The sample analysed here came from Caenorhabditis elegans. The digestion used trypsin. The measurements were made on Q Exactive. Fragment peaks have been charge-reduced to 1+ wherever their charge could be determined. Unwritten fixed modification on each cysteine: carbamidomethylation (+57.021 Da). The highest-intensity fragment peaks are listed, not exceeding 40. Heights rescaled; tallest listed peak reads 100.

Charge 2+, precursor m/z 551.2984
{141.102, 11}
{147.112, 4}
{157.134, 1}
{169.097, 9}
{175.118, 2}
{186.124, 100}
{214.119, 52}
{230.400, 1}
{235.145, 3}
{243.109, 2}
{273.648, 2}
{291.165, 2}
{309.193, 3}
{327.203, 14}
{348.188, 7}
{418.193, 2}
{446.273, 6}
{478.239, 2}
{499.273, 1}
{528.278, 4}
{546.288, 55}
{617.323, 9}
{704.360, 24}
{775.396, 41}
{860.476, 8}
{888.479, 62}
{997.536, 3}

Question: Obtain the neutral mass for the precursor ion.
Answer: (m/z − 1.00728) × 2 = 1100.582 Da.

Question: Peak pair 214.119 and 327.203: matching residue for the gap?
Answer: Gap of 113.084 observed, consistent with residue mass 113.084 for leucine or isoleucine (L/I).

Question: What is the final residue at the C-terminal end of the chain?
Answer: Lysine [K].

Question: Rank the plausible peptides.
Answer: NVLASAPTGSGK
Probability correct: 99%
Alternatives: nothing close

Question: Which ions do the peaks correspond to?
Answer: 141.102 (internal-AP-CO); 147.112 (y1); 169.097 (internal-AP); 186.124 (a2); 214.119 (b2); 273.648 (y6^2); 291.165 (y3); 309.193 (b3-H2O); 327.203 (b3); 348.188 (y4); 528.278 (y6-H2O); 546.288 (y6); 617.323 (y7); 704.360 (y8); 775.396 (y9); 888.479 (y10)

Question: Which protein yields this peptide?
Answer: Probable ATP-dependent RNA helicase DDX52 (ddx-52, Q21736), residues 165 to 176.

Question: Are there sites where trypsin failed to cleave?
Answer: No.